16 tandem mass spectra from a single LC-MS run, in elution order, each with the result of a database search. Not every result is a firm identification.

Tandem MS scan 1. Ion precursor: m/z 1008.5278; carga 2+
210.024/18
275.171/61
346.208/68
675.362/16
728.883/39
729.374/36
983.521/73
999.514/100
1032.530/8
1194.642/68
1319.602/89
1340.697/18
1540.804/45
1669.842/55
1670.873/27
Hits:
* RLAQSQEAVTQQSIEAQK with an M+1 precursor (90%)
Protein: Mechanosensitive channel protein, intermediate (Smaller, MscS-like) conductance, K+ efflux (kefA, Q88CW3); Neutral mass: 2015.041 Da (M+1 peak)
Explained peaks: 275.171 is y_2, 346.208 is y_3, 675.362 is y_6, 1032.530 is y_9, 983.521 is b_9, 1340.697 is b_12, 1540.804 is b_14, 1669.842 is b_15, 999.514 is precursor-17^2

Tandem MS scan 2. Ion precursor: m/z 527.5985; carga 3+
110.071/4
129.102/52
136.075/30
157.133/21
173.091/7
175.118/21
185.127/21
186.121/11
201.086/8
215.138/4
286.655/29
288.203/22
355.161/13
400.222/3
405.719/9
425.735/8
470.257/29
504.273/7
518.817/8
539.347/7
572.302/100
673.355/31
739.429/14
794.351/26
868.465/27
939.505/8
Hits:
* GKAYVC[Carbamidomethyl]DLTPEQAK with an M+1 precursor (90%)
Protein: Glutamine--tRNA ligase (glnS, Q88IU5); Neutral mass: 1579.774 Da (M+1 peak)
Explained peaks: 572.302 is y_5, 286.655 is y_5^2, 673.355 is y_6, 186.121 is b_2, 794.351 is b_7, 129.102 is y_1-18, 215.138 is int LT, 355.161 is int PEQ, 136.075 is imm. Y

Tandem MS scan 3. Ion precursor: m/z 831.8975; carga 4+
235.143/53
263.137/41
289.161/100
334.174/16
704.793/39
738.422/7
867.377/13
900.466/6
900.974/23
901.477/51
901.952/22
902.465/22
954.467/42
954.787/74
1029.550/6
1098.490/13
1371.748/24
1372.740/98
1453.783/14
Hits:
* VYAEPGFNDHRENPEDPVEVQYAQVHGVK with an M+1 precursor (90%)
Protein: gamma-glutamyl-gamma-aminobutyrate hydrolase (PP_3598, Q88GW9); Neutral mass: 3323.561 Da (M+1 peak)
Explained peaks: 738.422 is y_7, 901.477 is y_8, 1029.550 is y_9, 1453.783 is y_13, 954.467 is y_25^3, 263.137 is b_2, 334.174 is b_3, 1098.490 is b_19^2, 235.143 is a_2

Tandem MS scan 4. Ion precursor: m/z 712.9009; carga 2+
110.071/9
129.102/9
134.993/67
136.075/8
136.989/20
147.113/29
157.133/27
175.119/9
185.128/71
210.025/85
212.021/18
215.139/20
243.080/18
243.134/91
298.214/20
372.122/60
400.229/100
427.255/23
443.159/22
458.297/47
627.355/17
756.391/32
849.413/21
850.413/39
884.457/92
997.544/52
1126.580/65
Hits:
* ALIEIQENLPQR with an M+1 precursor (99%)
Protein: Phosphate acyltransferase (plsX, Q88LL8); Neutral mass: 1423.787 Da (M+1 peak)
Explained peaks: 175.119 is y_1, 400.229 is y_3, 627.355 is y_5, 756.391 is y_6, 884.457 is y_7, 997.544 is y_8, 1126.580 is y_9, 185.128 is b_2, 298.214 is b_3, 427.255 is b_4, 157.133 is a_2, 215.139 is int IE-28, 243.134 is int IE

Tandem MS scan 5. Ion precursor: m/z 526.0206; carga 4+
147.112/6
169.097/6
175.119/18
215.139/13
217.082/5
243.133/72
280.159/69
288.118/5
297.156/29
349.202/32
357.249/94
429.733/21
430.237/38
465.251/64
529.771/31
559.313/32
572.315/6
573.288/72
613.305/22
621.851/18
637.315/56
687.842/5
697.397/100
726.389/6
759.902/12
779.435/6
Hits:
* YALHGALTGASEAIADMPRR with an M+1 precursor (99%)
Protein: FAD dependent oxidoreductase domain-containing protein (PP_4931, Q88D96); Neutral mass: 2100.053 Da (M+1 peak)
Explained peaks: 175.119 is y_1, 559.313 is y_4, 280.159 is y_4^2, 429.733 is y_7^2, 465.251 is y_8^2, 529.771 is y_9^2, 573.288 is y_10^2, 637.315 is y_12^2, 687.842 is y_13^2, 613.305 is b_6, 726.389 is b_7, 215.139 is int LT, 217.082 is int SE, 288.118 is int ASE, 430.237 is y_7^2 iso1

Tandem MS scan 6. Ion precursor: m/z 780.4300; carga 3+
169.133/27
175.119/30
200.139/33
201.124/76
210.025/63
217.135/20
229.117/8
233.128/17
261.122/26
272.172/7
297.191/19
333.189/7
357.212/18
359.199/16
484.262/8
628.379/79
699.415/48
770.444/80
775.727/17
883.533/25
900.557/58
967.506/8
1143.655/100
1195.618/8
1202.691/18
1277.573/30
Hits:
* DLPAKPGTSQLSPYLAAGVISPR with an M+1 precursor (90%)
Protein: Deoxyribodipyrimidine photo-lyase (phr, Q88PV9); Neutral mass: 2338.268 Da (M+1 peak)
Explained peaks: 175.119 is y_1, 272.172 is y_2, 359.199 is y_3, 628.379 is y_6, 699.415 is y_7, 770.444 is y_8, 883.533 is y_9, 1143.655 is y_11, 229.117 is b_2, 1195.618 is b_12, 201.124 is a_2, 200.139 is int AK, 233.128 is int PY-28, 261.122 is int PY, 297.191 is int PAK, 357.212 is int GVIS

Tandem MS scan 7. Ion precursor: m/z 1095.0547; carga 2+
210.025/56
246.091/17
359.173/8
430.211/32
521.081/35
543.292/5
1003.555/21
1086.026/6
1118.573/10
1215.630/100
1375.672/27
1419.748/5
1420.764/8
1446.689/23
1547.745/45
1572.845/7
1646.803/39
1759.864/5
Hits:
* MNIAIVTAC[Carbamidomethyl]PN[Deamidated]GQVSSVLSAR (98%)
Protein: protein-N(pi)-phosphohistidine--D-fructose phosphotransferase (fruA, Q88PQ3); Neutral mass: 2188.095 Da
Explained peaks: 1003.555 is y_10, 1118.573 is y_11, 1215.630 is y_12, 1375.672 is y_13, 1446.689 is y_14, 1547.745 is y_15, 1646.803 is y_16, 246.091 is b_2, 359.173 is b_3, 430.211 is b_4, 543.292 is b_5

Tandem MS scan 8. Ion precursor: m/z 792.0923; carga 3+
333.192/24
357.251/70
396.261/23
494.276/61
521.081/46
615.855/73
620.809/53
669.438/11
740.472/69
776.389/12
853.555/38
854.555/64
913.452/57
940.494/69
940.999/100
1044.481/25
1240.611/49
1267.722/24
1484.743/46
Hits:
* KAFFPGKLPFPVMHVDTQWK with an M+1 precursor (90%)
Protein: Sulfate adenylyltransferase subunit 2 (cysD, Q88NA9); Neutral mass: 2373.255 Da (M+1 peak)
Explained peaks: 333.192 is y_2, 776.389 is y_6, 913.452 is y_7, 1044.481 is y_8, 1240.611 is y_10, 620.809 is y_10^2, 1484.743 is y_12, 940.494 is y_16^2, 494.276 is b_4, 615.855 is b_11^2, 396.261 is int PGKL, 940.999 is y_16^2 iso1

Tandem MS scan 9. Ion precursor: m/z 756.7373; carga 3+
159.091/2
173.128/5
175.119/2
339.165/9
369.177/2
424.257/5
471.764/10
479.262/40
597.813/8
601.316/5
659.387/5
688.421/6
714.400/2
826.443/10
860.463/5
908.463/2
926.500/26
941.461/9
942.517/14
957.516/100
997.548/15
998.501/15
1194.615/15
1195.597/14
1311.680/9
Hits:
* NELREALN[Deamidated]GLTVPGDMGLIVR (90%)
Protein: Ribonuclease E (rne, Q88LM4); Neutral mass: 2267.190 Da
Explained peaks: 175.119 is y_1, 688.421 is y_6, 860.463 is y_8, 957.516 is y_9, 479.262 is y_9^2, 826.443 is b_7, 941.461 is b_8, 998.501 is b_9, 1311.680 is b_12, 339.165 is b_3-18, 1194.615 is b_11-18, 1195.597 is b_11-17, 597.813 is b_11-18^2, 369.177 is int VPGD

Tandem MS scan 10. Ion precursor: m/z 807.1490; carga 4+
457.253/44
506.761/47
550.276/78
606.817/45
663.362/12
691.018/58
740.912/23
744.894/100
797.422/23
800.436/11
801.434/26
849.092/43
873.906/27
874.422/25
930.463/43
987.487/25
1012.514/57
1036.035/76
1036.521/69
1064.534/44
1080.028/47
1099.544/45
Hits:
* FGVSEGMVM[Oxidation]AAGPGGEEIYLLSPDSGAKPGQR with an M+2 precursor (45%)
* FGVSEGM[Oxidation]VMAAGPGGEEIYLLSPDSGAKPGQR with an M+2 precursor (40%)
Localization is not certain.
Protein: Methionine--tRNA ligase (metG, Q88NV7); Neutral mass: 3224.567 Da (M+2 peak)
Explained peaks, assuming the first: 457.253 is y_4, 800.436 is y_8, 1012.514 is y_10, 506.761 is y_10^2, 1099.544 is y_11, 550.276 is y_11^2, 606.817 is y_12^2, 663.362 is y_13^2, 744.894 is y_14^2, 801.434 is y_15^2, 691.018 is y_20^3, 1064.534 is y_21^2

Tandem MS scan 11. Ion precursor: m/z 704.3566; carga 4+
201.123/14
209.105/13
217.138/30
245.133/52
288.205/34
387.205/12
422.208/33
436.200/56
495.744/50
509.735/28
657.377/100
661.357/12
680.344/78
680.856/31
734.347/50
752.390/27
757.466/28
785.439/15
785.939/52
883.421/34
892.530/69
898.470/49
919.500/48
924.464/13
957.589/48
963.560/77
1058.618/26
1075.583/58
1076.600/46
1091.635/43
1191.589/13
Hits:
* HAGPWGQHFPEPLFHGVFQLVEQR with an M+1 precursor (90%)
Protein: Single-stranded-DNA-specific exonuclease RecJ (recJ, Q88MU1); Neutral mass: 2813.397 Da (M+1 peak)
Explained peaks: 919.500 is y_7, 1075.583 is y_9, 785.439 is y_13^2, 898.470 is y_15^2, 209.105 is b_2, 734.347 is b_7, 436.200 is b_8^2, 509.735 is b_9^2, 1191.589 is b_21^2, 785.939 is y_13^2 iso1

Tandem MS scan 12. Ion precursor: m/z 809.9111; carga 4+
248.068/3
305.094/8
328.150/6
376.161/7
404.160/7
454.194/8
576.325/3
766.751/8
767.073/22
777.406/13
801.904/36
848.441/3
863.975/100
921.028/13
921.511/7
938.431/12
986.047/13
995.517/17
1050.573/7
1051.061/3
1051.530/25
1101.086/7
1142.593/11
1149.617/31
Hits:
* SC[Carbamidomethyl]GVSFLDAPTEMLPAALHYLGKPTDSTKK with an M+2 precursor (90%)
Protein: Spermidine/putrescine ABC transporter-periplasmic subunit (spuD, Q88CJ9); Neutral mass: 3235.615 Da (M+2 peak)
Explained peaks: 863.975 is y_16^2, 576.325 is y_16^3, 986.047 is y_18^2, 1050.573 is y_19^2, 1101.086 is y_20^2, 1149.617 is y_21^2, 766.751 is y_21^3, 248.068 is b_2, 305.094 is b_3, 404.160 is b_4, 328.150 is int PTE

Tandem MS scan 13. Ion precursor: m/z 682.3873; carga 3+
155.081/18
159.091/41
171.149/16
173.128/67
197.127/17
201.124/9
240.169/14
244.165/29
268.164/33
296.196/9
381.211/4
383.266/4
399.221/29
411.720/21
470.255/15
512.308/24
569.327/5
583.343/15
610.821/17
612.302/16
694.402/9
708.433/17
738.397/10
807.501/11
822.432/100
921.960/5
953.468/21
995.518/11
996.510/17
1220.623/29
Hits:
* LGVEIPVVPGIM[Oxidation]PITNYSK with an M+2 precursor (70%)
* LGVEIPVVP[Oxidation]GIMPITNYSK with an M+2 precursor (5%)
Localization is not certain.
Neutral mass: 2044.140 Da (M+2 peak)
Explained peaks, assuming the first: 612.302 is y_5, 822.432 is y_7, 411.720 is y_7^2, 399.221 is b_4, 512.308 is b_5, 708.433 is b_7, 807.501 is b_8, 381.211 is b_4-18, 268.164 is int PGI, 296.196 is int PVV

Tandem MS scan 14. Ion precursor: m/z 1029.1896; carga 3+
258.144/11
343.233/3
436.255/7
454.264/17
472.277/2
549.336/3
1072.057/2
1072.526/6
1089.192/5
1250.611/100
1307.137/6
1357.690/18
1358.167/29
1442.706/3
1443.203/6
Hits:
* SIGITIPEMGTTMFRPNYTPVTFGAVAGR with an M+1 precursor (40%)
* SLGITIPEMGTTMFRPNYTPVTFGAVAGR with an M+1 precursor (20%)
Leucine and isoleucine cannot be told apart here.
Neutral mass: 3084.547 Da (M+1 peak)
Explained peaks, assuming the first: 1072.057 is y_20^2, 1250.611 is y_23^2, 1307.137 is y_24^2, 1357.690 is y_25^2, 1442.706 is y_27^2, 258.144 is b_3, 472.277 is b_5, 454.264 is b_5-18, 1443.203 is y_27^2 iso1

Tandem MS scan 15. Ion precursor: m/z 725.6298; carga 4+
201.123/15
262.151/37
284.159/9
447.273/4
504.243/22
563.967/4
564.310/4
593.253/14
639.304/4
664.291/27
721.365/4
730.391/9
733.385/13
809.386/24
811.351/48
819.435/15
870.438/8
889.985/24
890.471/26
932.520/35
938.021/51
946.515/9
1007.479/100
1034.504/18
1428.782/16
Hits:
* FRISDTVLKVGDQFTALPVFATDDSR with an M+1 precursor (90%)
Protein: Basic-amino-acid specific porin OprD (oprD, Q88NK1); Neutral mass: 2898.490 Da (M+1 peak)
Explained peaks: 262.151 is y_2, 593.253 is y_5, 664.291 is y_6, 811.351 is y_7, 1007.479 is y_9, 504.243 is y_9^2, 819.435 is b_7, 932.520 is b_8, 946.515 is b_17^2, 201.123 is int IS

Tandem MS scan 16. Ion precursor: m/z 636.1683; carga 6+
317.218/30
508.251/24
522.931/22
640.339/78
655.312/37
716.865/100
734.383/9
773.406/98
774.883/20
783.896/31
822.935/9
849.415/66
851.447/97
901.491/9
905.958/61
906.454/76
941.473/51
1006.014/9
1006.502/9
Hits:
* LYRHDIMGSIAHATMLAQVGVLSDAERDTIIDGLK with an M+2 precursor (90%)
Protein: Argininosuccinate lyase (argH, P59618); Neutral mass: 3810.966 Da (M+2 peak)
Explained peaks: 317.218 is y_3, 716.865 is y_13^2, 773.406 is y_14^2, 822.935 is y_15^2, 851.447 is y_16^2, 783.896 is b_14^2, 522.931 is b_14^3, 849.415 is b_15^2, 905.958 is b_16^2, 941.473 is b_17^2, 774.883 is b_14-18^2, 906.454 is b_16^2 iso1

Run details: Source species: Pseudomonas putida KT2440. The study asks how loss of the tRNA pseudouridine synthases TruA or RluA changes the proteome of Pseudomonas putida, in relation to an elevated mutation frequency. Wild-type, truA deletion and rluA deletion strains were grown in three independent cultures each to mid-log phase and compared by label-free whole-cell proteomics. Peptides were produced with trypsin as the protease. Run on LTQ Orbitrap XL.